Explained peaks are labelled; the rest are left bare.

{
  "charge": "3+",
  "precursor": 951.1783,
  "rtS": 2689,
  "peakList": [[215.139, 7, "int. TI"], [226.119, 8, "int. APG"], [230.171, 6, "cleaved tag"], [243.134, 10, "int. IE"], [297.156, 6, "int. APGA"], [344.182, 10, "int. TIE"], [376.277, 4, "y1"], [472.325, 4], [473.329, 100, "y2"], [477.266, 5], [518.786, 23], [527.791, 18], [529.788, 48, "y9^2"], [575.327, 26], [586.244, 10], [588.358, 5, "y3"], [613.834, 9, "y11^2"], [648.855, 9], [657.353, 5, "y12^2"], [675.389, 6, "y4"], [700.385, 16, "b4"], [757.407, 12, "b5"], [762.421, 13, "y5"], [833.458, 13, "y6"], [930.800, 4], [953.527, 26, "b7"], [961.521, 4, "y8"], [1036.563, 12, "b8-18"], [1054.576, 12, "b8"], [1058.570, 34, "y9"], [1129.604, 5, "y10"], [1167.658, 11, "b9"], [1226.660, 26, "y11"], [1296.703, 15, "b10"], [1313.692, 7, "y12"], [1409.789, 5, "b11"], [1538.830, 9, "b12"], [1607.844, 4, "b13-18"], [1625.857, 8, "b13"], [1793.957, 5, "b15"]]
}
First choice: [TMT6plex]-IQNDGPVTIELESPAPGAASSDPK[TMT6plex]
Probability correct: 99%
Elemental formula: C118[13C]8H205N29[15N]2O43
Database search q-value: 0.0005
Measured neutral mass: 2850.513 Da
Specificity: one end was not made by the enzyme
Order not shown by the fragments: I1-D4, P6-V7, G17-A18

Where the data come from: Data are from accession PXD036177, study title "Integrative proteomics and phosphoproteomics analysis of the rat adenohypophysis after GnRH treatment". The sample was sourced from Rattus norvegicus. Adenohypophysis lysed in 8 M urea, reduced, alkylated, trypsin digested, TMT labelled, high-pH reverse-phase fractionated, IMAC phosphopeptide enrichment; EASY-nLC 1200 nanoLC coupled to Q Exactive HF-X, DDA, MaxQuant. The proteins had been digested by trypsin. Fragment ions were generated by HCD.